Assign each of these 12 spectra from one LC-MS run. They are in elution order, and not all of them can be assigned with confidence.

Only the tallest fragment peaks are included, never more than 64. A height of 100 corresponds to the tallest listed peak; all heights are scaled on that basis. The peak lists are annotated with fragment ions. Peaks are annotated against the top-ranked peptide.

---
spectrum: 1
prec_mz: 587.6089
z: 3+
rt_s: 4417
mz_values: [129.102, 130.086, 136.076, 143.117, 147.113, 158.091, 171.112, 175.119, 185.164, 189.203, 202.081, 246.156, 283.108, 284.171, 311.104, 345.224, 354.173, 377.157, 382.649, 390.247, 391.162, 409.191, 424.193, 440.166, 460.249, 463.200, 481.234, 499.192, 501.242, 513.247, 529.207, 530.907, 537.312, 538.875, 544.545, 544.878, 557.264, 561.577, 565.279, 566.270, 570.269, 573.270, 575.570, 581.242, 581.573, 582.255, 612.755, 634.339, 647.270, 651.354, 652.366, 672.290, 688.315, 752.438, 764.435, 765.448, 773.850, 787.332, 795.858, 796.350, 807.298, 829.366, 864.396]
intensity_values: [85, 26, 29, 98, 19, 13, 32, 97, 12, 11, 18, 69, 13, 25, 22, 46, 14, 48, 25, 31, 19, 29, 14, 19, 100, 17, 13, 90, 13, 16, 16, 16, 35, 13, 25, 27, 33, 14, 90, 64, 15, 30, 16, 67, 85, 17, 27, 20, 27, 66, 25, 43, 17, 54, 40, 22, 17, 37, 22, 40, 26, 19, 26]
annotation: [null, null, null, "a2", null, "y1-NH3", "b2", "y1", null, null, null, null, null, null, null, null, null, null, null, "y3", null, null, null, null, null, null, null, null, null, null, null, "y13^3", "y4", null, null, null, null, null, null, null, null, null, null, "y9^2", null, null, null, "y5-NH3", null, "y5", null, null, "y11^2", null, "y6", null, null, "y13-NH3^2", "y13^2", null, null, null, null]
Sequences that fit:
#1 GISQITDEDINFSKR, carrying a calcium ion in place of two protons (+37.947 Da) at an undetermined site - probable

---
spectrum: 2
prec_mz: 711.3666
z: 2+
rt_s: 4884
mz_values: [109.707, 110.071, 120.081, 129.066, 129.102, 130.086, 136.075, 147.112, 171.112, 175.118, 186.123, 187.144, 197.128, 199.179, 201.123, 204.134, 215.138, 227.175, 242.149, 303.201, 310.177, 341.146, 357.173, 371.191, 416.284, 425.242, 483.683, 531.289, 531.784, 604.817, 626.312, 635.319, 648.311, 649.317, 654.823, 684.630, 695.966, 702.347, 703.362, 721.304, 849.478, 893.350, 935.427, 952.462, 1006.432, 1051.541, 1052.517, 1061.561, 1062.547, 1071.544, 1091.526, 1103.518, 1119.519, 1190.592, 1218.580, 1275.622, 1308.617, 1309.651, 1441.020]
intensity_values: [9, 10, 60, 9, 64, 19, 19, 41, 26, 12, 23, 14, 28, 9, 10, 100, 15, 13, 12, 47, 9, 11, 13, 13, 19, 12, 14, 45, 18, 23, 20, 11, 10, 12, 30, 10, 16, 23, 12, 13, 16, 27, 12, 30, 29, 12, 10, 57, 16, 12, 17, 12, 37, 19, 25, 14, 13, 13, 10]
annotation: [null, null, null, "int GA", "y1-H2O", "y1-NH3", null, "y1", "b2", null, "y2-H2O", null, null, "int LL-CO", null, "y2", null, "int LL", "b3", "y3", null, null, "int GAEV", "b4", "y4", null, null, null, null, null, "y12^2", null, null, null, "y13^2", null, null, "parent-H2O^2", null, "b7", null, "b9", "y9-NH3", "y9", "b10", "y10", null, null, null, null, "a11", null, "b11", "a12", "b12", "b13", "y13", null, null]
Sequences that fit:
#1 IGAEVNDGDLLVGK and a sodium ion in place of a proton (+21.982 Da), position not fixed by the fragments - probable

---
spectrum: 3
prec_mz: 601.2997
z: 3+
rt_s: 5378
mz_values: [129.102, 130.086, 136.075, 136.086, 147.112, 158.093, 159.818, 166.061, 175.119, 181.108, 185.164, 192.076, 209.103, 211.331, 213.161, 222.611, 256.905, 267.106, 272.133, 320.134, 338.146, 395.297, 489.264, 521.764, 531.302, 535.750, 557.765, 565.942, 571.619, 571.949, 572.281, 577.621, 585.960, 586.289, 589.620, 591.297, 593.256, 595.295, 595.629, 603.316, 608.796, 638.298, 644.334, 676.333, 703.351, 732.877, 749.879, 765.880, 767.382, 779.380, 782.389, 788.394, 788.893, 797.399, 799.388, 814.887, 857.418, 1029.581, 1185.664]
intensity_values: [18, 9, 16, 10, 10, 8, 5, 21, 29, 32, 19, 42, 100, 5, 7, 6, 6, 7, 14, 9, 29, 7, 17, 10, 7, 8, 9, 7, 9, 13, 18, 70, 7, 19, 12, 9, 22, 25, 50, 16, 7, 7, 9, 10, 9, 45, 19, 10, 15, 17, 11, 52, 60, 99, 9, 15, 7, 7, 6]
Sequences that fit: no confident match

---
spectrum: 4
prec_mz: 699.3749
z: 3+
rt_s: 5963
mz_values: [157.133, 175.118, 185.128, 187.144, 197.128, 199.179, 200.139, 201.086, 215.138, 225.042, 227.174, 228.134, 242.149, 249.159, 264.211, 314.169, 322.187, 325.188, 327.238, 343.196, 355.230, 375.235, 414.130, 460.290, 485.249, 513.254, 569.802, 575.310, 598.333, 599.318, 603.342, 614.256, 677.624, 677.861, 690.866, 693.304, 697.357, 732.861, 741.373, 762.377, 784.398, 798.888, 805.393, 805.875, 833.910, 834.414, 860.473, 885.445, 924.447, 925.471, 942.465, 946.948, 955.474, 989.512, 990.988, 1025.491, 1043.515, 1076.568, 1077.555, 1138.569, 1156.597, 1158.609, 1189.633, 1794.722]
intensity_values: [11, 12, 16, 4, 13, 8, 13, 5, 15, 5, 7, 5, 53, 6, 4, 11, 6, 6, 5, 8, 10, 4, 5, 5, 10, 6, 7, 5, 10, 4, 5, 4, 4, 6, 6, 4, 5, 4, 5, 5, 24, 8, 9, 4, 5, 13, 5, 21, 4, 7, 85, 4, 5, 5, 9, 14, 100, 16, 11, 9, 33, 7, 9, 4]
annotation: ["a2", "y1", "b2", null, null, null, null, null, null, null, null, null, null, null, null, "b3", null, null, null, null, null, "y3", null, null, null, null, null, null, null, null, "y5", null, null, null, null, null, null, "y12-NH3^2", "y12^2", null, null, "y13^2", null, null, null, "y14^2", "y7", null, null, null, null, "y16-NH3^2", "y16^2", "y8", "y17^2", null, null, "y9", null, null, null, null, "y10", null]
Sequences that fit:
#1 IAEIADQ[Deamidated]YISEEKEVLSR via the M+2 peak - probable
#2 IAEIADQYISEEKEVLSR via the M+3 peak - unlikely
The extra dalton could be deamidation or an isotope peak.
Calculated monoisotopic mass: 2093.0528 Da
Backbone bonds with an ion: 13 of 17

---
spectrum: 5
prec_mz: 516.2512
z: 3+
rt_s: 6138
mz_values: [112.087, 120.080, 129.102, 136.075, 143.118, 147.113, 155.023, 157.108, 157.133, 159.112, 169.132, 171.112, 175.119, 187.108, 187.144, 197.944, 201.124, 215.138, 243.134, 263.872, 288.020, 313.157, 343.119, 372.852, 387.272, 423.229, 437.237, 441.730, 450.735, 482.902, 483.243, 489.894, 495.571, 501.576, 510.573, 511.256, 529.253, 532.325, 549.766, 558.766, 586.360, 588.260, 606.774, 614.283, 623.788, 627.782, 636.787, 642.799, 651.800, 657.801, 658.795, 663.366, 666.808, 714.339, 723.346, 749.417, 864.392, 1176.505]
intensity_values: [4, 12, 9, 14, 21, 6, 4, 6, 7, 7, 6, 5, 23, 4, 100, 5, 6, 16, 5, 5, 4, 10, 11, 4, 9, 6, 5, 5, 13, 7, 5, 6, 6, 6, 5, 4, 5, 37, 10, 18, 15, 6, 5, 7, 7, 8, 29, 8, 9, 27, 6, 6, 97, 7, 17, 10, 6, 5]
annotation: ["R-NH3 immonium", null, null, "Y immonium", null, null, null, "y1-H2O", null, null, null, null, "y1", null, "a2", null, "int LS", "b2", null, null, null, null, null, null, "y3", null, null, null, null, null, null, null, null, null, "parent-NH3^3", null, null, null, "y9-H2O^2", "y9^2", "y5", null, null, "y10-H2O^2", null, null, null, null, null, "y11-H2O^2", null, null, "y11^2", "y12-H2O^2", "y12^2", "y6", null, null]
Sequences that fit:
#1 TLSESEIYAQLVR, carrying a calcium ion in place of two protons (+37.947 Da) at an undetermined site - probable

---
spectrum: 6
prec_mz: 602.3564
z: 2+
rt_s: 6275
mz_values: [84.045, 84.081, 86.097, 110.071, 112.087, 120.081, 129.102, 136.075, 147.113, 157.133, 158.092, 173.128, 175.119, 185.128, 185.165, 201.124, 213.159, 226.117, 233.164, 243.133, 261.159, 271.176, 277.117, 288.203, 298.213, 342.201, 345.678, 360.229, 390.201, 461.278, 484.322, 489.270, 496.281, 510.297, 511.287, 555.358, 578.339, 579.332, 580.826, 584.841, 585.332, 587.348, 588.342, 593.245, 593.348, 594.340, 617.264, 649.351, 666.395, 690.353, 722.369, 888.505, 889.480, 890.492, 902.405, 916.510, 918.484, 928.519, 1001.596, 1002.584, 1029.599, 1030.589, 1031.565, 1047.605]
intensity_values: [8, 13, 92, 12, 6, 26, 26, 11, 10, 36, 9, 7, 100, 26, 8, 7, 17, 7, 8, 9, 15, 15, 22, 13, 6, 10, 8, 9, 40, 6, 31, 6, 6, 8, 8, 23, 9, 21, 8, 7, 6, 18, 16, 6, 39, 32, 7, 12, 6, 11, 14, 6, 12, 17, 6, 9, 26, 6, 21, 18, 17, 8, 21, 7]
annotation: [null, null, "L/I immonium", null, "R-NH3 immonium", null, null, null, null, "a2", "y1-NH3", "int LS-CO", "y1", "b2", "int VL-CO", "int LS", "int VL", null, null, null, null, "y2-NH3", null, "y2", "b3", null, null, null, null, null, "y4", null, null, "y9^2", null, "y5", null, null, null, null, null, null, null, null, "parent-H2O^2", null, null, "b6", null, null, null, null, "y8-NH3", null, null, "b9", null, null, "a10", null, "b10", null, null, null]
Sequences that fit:
#1 AILSLEAPVLR with a sodium ion in place of a proton (+21.982 Da); the site is not settled - probable

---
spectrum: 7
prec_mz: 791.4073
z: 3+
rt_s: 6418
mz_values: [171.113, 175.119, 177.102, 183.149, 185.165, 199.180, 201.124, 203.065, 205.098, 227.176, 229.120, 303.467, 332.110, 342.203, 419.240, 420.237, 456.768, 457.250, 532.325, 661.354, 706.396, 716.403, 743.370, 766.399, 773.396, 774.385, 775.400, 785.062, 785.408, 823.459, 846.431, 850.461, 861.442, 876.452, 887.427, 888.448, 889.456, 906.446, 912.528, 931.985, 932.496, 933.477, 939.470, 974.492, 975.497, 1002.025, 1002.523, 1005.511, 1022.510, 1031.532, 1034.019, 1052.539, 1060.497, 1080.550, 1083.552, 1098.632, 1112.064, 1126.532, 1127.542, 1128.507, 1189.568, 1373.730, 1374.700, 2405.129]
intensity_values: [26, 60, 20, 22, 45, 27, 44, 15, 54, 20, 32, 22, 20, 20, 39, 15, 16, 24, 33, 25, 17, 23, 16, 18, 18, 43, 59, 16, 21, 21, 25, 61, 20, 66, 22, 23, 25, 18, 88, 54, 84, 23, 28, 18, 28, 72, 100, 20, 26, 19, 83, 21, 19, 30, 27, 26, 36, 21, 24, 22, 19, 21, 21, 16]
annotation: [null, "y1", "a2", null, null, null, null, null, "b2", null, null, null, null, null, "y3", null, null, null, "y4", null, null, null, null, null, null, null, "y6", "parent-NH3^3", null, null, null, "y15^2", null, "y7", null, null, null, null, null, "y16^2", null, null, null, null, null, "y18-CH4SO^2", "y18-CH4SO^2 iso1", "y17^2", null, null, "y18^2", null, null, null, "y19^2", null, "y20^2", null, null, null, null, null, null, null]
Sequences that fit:
#1 FGVGM[Oxidation]YGLRPSAEITNEIPFR via the M+2 peak - confident
Calculated monoisotopic mass: 2369.1838 Da
Backbone bonds with an ion: 11 of 20

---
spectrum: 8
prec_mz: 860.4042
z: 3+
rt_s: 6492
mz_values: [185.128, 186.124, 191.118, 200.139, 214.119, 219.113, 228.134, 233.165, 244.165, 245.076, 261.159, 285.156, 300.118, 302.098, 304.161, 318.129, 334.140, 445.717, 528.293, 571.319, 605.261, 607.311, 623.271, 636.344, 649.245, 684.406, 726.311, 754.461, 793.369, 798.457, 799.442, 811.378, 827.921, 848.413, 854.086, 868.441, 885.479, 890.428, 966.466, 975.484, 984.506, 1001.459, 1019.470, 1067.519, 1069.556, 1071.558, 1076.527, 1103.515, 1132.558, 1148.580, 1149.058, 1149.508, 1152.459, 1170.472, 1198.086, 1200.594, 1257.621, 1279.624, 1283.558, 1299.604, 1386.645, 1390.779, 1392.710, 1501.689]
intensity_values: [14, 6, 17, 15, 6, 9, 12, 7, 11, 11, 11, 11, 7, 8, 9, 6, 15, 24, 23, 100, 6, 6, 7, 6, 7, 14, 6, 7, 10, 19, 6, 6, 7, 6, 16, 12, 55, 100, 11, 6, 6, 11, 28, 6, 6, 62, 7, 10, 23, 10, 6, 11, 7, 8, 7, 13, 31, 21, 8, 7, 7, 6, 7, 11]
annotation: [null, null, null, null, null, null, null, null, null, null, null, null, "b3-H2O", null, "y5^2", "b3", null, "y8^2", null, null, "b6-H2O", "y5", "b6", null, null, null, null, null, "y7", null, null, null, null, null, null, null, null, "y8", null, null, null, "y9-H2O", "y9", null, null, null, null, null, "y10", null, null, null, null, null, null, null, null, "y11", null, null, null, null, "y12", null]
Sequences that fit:
#1 TSEYAASM[Oxidation]GGSQIFLEPGEEMTVK via the M+1 peak - probable
Calculated monoisotopic mass: 2577.1615 Da
Backbone bonds with an ion: 9 of 23

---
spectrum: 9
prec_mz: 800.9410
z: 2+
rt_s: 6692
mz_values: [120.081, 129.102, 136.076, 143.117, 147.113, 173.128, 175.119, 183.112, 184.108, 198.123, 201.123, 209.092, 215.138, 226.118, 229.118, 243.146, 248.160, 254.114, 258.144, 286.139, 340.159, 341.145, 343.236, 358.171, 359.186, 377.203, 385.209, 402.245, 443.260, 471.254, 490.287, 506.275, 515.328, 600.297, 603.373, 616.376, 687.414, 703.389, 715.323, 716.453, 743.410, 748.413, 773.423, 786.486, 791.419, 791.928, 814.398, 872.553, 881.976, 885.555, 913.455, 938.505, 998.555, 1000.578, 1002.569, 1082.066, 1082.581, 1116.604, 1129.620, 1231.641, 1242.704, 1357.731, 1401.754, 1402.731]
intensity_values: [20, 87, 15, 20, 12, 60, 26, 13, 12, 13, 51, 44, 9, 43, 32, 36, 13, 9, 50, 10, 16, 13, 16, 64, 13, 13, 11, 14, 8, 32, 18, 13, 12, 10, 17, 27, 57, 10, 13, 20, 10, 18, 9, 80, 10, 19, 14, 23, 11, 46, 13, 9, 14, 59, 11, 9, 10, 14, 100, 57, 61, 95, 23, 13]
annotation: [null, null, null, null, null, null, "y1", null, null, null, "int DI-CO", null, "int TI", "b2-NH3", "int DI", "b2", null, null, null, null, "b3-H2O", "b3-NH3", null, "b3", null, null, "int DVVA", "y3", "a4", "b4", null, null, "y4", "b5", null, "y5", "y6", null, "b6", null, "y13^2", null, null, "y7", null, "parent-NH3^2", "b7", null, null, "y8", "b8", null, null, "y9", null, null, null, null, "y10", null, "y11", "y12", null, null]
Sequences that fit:
#1 NKDIEDVVATILNR via the M+1 peak - confident
Calculated monoisotopic mass: 1598.8628 Da
Backbone bonds with an ion: 12 of 13

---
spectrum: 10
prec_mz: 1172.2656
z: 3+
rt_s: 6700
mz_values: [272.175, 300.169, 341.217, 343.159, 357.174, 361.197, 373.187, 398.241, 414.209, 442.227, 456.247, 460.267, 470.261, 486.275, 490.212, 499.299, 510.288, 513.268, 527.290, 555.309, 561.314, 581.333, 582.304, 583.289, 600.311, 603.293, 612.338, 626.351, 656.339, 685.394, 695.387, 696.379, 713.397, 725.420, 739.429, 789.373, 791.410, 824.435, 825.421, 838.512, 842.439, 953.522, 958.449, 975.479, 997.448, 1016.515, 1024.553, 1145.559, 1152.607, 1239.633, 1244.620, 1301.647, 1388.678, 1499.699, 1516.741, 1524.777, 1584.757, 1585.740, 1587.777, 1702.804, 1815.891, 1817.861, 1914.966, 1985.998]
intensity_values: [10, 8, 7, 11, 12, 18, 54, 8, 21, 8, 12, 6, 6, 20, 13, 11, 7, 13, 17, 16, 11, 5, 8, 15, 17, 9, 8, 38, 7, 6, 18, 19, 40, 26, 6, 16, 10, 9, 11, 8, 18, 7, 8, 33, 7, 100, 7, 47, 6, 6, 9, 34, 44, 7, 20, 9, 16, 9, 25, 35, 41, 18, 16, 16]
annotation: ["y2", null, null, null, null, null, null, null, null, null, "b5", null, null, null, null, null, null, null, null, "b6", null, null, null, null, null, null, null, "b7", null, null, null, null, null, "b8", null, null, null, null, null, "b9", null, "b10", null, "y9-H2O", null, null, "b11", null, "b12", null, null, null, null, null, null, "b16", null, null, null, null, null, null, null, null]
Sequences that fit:
#1 VLDGAVAVLDAQSGVEPQTETVWRQ[Deamidated]ATTYGVPR - unlikely
#2 VLDGAVAVLDAQSGVEPQ[Deamidated]TETVWRQATTYGVPR - unlikely
#3 VLDGAVAVLDAQSGVEPQTETVWRQATTYGVPR via the M+1 peak - unlikely
The extra dalton could be deamidation or an isotope peak.

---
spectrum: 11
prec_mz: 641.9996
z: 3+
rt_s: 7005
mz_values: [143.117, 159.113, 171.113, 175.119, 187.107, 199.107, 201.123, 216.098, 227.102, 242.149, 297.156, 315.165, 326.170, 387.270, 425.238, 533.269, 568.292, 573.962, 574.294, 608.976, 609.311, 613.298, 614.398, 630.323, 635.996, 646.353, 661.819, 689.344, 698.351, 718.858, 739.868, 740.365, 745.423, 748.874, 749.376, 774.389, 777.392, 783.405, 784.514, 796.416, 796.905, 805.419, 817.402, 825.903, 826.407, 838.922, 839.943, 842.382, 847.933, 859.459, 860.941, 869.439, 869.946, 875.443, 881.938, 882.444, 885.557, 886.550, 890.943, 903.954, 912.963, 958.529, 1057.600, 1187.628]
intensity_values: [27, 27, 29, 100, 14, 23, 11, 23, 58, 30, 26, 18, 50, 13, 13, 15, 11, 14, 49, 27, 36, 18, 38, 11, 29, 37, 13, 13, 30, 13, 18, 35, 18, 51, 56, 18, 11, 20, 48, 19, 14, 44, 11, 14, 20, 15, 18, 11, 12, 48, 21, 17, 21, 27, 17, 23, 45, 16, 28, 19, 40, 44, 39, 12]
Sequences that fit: unassigned

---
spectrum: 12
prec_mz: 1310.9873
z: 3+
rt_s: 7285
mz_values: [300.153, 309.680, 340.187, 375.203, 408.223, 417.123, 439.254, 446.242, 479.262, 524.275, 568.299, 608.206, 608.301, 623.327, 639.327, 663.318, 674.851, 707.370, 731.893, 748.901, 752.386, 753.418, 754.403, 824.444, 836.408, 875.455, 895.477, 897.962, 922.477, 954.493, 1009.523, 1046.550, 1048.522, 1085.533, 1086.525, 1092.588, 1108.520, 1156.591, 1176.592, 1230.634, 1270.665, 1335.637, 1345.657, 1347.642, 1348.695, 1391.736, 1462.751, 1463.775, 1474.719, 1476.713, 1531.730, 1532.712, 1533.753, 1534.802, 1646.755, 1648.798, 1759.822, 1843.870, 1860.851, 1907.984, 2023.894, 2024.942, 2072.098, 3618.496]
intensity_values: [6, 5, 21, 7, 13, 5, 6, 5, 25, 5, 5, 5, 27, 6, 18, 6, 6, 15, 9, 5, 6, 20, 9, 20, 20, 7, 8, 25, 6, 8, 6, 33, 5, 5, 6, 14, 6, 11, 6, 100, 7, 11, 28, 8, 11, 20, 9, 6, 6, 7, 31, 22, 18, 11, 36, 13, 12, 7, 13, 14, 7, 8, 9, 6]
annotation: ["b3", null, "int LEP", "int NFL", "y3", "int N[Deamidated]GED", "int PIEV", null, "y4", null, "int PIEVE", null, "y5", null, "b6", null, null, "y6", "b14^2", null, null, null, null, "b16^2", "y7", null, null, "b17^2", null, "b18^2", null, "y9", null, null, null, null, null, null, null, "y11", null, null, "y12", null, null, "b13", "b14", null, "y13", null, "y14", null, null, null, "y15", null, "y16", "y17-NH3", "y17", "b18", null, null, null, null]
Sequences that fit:
#1 GLEPIEPKEDLGIAANFLYTLN[Deamidated]GEDPSPIEVEAFNK - probable
Calculated monoisotopic mass: 3929.9462 Da
Precursor mass error: -1.6 ppm
Backbone bonds with an ion: 20 of 35

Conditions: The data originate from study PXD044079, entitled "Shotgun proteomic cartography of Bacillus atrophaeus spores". Biological source: Bacillus atrophaeus ATCC 9372. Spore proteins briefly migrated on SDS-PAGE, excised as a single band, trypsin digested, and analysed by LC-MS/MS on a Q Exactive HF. Experimental condition: strain: ATCC 9372; material: spores; extract: SDS-PAGE single band, trypsin digest. The sample was digested using trypsin. Instrument: Q Exactive HF.